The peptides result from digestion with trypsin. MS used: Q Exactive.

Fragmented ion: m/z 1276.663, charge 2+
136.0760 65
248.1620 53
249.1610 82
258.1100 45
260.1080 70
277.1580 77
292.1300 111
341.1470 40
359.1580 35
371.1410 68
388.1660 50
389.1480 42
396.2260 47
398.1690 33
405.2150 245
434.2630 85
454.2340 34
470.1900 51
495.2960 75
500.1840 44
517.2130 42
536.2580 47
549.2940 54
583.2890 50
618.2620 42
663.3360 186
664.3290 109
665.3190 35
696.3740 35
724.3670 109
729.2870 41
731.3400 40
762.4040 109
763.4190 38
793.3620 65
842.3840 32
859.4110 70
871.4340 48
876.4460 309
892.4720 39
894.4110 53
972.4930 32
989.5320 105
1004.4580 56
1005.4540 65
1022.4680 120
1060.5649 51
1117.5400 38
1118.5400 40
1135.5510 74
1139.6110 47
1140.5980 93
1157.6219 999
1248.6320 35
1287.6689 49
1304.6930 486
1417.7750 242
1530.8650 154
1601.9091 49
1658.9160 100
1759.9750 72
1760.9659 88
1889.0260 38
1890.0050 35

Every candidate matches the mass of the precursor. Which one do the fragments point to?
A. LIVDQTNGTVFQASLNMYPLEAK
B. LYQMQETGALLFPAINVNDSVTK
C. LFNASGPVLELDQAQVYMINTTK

B, peptide LYQMQETGALLFPAINVNDSVTK. Matched b and y ion counts: 0 for A, 25 for B and 1 for C.

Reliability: 99%
Fragment matches: 248.16 [y2], 434.26 [y4], 549.29 [y5], 663.34 [y6], 762.40 [y7], 876.45 [y8], 989.53 [y9], 1060.56 [y10], 1157.62 [y11], 1304.69 [y12], 1417.78 [y13], 1530.87 [y14], 1601.91 [y15], 1658.92 [y16], 1759.98 [y17], 1889.03 [y18], 277.16 [b2], 405.22 [b3], 536.26 [b4], 793.36 [b6], 894.41 [b7], 1022.47 [b9], 1135.55 [b10], 1248.63 [b11], 1890.01 [b17], 859.41 [y8-NH3], 972.49 [y9-NH3], 1139.61 [y11-H2O], 1140.60 [y11-NH3], 1287.67 [y12-NH3], 1004.46 [b9-H2O], 1005.45 [b9-NH3], 1117.54 [b10-H2O], 1118.54 [b10-NH3], 249.16 [a2], 258.11 [internal QE], 260.11 [internal QM], 292.13 [internal YQ], 341.15 [internal QET-H2O], 359.16 [internal QET], 388.17 [internal QMQ], 396.23 [internal PAIN], 495.30 [internal PAINV], 517.21 [internal QMQE], 136.08 [Imm-Y], 1760.97 [y17 isotope]